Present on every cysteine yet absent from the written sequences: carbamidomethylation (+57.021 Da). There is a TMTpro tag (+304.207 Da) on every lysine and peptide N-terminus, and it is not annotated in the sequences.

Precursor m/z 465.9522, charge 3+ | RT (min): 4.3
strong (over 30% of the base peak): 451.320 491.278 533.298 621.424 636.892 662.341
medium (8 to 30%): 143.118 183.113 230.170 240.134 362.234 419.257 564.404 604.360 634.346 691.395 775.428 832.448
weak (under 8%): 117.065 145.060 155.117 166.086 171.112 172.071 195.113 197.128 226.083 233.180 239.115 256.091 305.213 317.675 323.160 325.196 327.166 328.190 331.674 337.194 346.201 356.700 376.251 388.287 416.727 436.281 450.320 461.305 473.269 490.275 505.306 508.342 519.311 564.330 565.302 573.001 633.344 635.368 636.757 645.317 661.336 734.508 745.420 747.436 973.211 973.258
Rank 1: GGNELGLK (0.99)
Modified residues: only the fixed ones
Elemental formula: C49[13C]14H108N12[15N]4O18
Theoretical neutral mass: 1394.8379 Da
Mass error: -2.2 ppm
Share of listed intensity explained: 58%
Bond coverage: 7 of 7
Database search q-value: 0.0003
Protein match: Leucine carboxyl methyltransferase 1 (LCMT1, Q9UIC8)
Species: Homo sapiens
Precursor neutral mass: 1394.835 Da
Residues the ladder does not order: none
Peaks accounted for: 451.320 -> y1; 662.341 -> b4; 621.424 -> y3; 533.298 -> b3; 564.404 -> y2; 832.448 -> b6; 634.346 -> a4; 775.428 -> b5; 143.118 -> LG-CO internal; 362.234 -> b1; 419.257 -> b2; 305.213 -> intact tag; 747.436 -> a5; 505.306 -> a3; 171.112 -> LG internal; 172.071 -> GN internal; 645.317 -> b4-NH3; 734.508 -> y4

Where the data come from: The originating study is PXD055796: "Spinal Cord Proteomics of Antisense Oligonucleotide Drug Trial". The sample analysed here came from Homo sapiens. Conditions of this sample: run type: fraction series; material: spinal cord tissue; extract: high-pH reversed-phase peptide fraction; fraction: 87. Protease: trypsin. Fragmentation was carried out by HCD, with Orbitrap Astral as the instrument.